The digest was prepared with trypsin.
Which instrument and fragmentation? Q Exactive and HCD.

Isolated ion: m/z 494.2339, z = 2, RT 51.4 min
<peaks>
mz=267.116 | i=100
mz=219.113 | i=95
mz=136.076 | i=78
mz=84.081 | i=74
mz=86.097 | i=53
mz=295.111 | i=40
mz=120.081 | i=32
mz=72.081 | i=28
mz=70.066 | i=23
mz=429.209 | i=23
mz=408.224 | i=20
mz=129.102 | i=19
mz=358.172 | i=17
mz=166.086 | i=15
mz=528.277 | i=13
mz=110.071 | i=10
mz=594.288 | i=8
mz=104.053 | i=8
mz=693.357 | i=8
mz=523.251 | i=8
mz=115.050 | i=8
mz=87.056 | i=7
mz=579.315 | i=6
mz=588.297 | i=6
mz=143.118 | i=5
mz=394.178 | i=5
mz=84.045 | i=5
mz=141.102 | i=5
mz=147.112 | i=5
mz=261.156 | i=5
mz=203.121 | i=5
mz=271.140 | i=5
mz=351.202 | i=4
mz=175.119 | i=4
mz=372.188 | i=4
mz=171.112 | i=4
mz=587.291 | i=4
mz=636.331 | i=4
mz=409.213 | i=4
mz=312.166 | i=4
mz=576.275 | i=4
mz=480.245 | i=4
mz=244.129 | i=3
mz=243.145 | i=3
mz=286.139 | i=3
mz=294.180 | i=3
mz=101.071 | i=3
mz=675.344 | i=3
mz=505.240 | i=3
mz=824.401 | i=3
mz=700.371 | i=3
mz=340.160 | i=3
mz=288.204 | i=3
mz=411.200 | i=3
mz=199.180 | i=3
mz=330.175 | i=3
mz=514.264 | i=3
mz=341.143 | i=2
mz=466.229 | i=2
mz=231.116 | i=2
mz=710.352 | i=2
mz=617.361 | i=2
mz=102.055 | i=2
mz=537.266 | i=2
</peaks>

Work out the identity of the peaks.
267.116 a2, 136.076 Y immonium, 295.111 b2, 120.081 F immonium, 72.081 V immonium, 429.209 ADK[GG] internal, 408.224 y2, 358.172 DK[GG] internal, 166.086 y1, 528.277 VADK[GG] internal, 594.288 y4, 104.053 M immonium, 693.357 y5, 523.251 y3, 143.118 VA-CO internal, 394.178 b3, 203.121 MV-CO internal, 171.112 VA internal, 576.275 y4-H2O, 286.139 VAD internal, 675.344 y5-H2O, 505.240 y3-H2O, 824.401 y6, 330.175 DK[GG]-CO internal, 231.116 MV internal

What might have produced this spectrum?
YMVADK[GG]F
ID confidence: 0.99

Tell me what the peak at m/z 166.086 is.
m/z: 166.086 | Ion: y1 | Description: the last residue (F), charge 1+

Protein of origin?
Serine/threonine-protein phosphatase 2A 65 kDa regulatory subunit A alpha isoform (Ppp2r1a, Q76MZ3), residues 261 to 267 (other genes whose proteins hold it: 1).

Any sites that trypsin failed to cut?
Count: 0.

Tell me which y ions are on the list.
y1, y2, y3, y4, y5 and y6.